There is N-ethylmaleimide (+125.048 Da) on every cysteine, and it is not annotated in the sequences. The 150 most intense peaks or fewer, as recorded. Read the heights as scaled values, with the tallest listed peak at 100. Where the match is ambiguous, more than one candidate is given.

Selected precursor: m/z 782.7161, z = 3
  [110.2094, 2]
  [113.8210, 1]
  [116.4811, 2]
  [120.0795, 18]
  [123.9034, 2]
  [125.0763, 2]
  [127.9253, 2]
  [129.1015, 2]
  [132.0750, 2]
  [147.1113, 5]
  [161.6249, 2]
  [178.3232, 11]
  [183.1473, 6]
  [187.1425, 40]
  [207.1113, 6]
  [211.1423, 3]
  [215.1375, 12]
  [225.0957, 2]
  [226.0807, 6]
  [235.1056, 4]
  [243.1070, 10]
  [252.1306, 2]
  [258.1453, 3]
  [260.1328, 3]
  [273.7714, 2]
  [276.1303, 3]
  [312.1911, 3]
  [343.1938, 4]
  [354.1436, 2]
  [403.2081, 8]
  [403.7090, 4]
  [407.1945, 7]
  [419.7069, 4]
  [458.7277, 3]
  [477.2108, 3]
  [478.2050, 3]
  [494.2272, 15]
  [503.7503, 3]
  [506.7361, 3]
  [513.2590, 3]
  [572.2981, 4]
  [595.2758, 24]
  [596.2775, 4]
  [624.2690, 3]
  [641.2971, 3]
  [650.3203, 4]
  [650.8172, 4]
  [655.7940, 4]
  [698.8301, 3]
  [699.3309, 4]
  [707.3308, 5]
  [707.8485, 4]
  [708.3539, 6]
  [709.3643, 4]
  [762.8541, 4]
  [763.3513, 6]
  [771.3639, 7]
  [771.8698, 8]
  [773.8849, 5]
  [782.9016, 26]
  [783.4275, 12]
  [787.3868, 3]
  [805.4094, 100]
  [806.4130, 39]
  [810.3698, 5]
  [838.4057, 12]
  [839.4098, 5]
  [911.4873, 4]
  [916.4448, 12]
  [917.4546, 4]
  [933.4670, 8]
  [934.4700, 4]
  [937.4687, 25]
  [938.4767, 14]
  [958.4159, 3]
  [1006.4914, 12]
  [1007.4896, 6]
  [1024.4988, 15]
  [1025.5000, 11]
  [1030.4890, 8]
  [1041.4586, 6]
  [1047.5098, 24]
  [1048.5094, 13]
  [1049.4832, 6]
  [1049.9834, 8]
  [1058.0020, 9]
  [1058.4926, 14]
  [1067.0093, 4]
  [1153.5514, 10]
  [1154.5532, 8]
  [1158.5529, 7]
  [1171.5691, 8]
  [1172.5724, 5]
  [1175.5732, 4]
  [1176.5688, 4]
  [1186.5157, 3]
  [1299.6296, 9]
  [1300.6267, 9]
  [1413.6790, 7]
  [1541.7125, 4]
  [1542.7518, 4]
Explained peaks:
147.11  y1 +K
407.19  y3 +ME
494.23  y4 +S
595.28  y5 +T
708.35  y6 +I
805.41  y7 +P
403.21  y7^2+
933.47  y8 +Q
1047.51  y9 +N
1175.57  y10 +Q
215.14  b2 +TL
343.19  b3 +Q
572.30  b5 +QT
838.41  b7 +HE
419.71  b7^2+
937.47  b8 +V
1024.50  b9 +S
1171.57  b10 +F
1299.63  b11 +Q
650.32  b11^2+
1413.68  b12 +N
707.33  b12^2+
1541.71  b13 +Q
771.36  b13^2+
129.10  y1-H2O
258.15  y2-H2O
477.21  y4-NH3
787.39  y7-H2O
916.44  y8-NH3
458.73  y8-NH3^2+
1030.49  y9-NH3
1158.55  y10-NH3
1058.00  y18-NH3^2+
1006.49  b9-H2O
503.75  b9-H2O^2+
1153.55  b10-H2O
698.83  b12-NH3^2+
762.85  b13-NH3^2+
187.14  a2
183.15  int(PI-CO)
207.11  int(SF-CO)
211.14  int(PI)
235.11  int(SF)
243.11  int(QN)
312.19  int(PIT)
120.08  imm F
403.71  y7^2+ iso1
596.28  y5 iso1
650.82  b11^2+ iso1
699.33  b12-NH3^2+ iso1
763.35  b13-NH3^2+ iso1
771.87  b13^2+ iso1
806.41  y7 iso1
839.41  b7 iso1
917.45  y8-NH3 iso1
934.47  y8 iso1
938.48  b8 iso1
1007.49  b9-H2O iso1
1025.50  b9 iso1
1048.51  y9 iso1
1154.55  b10-H2O iso1
1172.57  b10 iso1
1176.57  y10 iso1
1300.63  b11 iso1
Match: TLQQTHEVSFQNQPITSMEK
Confidence: 99%
Elemental formula: C100H160N28O35S
Error: -2.4 ppm
Bond coverage: 15 of 19
Precursor neutral mass: 2345.126 Da

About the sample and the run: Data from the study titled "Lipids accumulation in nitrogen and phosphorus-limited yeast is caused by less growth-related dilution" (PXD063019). Species listed for the study: Yarrowia lipolytica and Rhodotorula toruloides. Sample details: strain: IFO0880; material: cells; method: label-free data-dependent acquisition, Orbitrap Fusion Lumos. The enzyme used for digestion was trypsin. Tandem mass spectra were obtained by HCD.